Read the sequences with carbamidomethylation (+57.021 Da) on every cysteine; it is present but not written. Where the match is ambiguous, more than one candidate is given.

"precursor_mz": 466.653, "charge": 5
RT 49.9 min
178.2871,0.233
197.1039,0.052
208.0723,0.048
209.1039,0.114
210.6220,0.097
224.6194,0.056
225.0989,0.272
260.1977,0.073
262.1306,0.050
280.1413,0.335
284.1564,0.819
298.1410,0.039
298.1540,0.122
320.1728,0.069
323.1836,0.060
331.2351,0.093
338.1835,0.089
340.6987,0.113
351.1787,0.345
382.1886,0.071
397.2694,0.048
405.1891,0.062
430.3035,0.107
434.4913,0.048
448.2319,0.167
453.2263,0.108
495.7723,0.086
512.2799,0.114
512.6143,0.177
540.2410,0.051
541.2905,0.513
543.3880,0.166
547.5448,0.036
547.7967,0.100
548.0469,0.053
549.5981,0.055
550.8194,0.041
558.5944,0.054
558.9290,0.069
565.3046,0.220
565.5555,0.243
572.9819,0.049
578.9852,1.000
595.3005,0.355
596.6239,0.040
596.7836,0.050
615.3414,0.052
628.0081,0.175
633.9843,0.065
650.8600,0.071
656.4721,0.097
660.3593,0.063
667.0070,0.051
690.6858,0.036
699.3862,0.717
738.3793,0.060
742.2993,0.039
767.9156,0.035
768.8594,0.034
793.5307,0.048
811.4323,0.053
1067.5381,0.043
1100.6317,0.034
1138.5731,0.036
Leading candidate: AAHAPFISHPAEFCHLLVALK (firm)
Mods: only the fixed ones | Calculated mass: 2328.2201 Da | Backbone bonds with an ion: 16 of 20 | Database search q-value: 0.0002 | From protein: Pimeloyl-[acyl-carrier protein] methyl ester esterase (bioH, P13001) | Residues: 233-253 | Precursor neutral mass: 2328.229 Da
Labelled peaks: 260.20 = y2, 331.24 = y3, 430.30 = y4, 543.39 = y5, 656.47 = y6, 793.53 = y7, 397.27 = y7++, 1100.63 = y9, 550.82 = y9++, 615.34 = y10++, 650.86 = y11++, 699.39 = y12++, 767.92 = y13++, 512.28 = y13+++, 811.43 = y14++, 541.29 = y14+++, 578.99 = y15+++, 628.01 = y16+++, 660.36 = y17+++, 280.14 = b3, 351.18 = b4, 448.23 = b5, 224.62 = b5++, 595.30 = b6, 298.15 = b6++, 768.86 = b14++, 558.59 = b15+++, 633.98 = b17+++, 667.01 = b18+++, 690.69 = b19+++, 262.13 = b3-H2O, 323.18 = a4, 197.10 = internal-SH-CO, 209.10 = internal-AH, 225.10 = internal-SH, 298.14 = internal-PAE, 320.17 = internal-ISH-H2O, 338.18 = internal-ISH, 453.23 = internal-HAPF, 742.30 = internal-PAEFCH, 512.61 = y13+++ iso1, 558.93 = b15+++ iso1

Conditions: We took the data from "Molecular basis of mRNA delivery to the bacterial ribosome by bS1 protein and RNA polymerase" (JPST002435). The sample was sourced from Escherichia coli. Sample conditions: fraction: peptide SEC fraction 7. Protease for the digest: trypsin. MS instrument: Orbitrap Fusion Lumos | fragmentation: HCD.